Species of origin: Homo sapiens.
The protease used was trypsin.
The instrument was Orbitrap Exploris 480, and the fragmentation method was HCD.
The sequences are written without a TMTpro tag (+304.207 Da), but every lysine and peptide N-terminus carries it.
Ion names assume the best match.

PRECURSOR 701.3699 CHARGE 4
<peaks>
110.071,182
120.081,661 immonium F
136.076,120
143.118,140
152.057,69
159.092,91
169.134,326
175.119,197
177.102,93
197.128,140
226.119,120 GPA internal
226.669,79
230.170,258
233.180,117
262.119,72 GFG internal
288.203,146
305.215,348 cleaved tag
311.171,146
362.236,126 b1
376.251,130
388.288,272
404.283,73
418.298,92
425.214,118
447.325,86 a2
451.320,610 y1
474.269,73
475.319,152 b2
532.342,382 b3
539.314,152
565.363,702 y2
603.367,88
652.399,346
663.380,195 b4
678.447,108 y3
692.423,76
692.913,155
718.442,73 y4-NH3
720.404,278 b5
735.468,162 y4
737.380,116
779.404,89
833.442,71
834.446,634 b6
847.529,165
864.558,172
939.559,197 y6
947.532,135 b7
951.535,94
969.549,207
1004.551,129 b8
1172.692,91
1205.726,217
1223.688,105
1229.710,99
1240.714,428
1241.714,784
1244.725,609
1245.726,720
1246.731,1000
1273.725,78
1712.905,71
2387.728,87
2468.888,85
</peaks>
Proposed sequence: GIGMGNIGPAGM[+15.9949]GMEGIGFGINK, probability 50%; else GIGMGNIGPAGMGM[+15.9949]EGIGFGINK, probability 50%
Protein: Heterogeneous nuclear ribonucleoprotein M (HNRNPM, P52272)
Protein positions: 323-345
Organism: Homo sapiens